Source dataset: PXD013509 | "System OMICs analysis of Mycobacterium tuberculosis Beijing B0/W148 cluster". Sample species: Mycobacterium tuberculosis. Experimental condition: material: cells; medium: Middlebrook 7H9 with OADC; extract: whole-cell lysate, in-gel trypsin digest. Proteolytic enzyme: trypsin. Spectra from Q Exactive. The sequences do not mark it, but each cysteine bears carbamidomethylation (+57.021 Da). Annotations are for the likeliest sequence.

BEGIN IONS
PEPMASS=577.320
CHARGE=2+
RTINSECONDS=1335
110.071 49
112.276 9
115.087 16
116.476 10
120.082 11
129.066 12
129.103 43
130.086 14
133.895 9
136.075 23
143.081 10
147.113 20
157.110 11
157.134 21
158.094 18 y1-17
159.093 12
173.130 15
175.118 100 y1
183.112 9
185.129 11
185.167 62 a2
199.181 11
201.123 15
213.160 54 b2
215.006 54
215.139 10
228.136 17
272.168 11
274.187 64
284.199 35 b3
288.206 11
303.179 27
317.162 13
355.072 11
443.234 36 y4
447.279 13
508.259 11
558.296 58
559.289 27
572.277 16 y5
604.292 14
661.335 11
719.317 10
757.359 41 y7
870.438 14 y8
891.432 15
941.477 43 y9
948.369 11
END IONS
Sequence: VIAINAEPNGR - confident
Chemical formula: C49H84N16O16
Monoisotopic mass: 1152.6251 Da
Organism: Mycobacterium tuberculosis
Precursor neutral mass: 1152.625 Da
Order taken from the database: V1-I2, N5-A6, P8-G10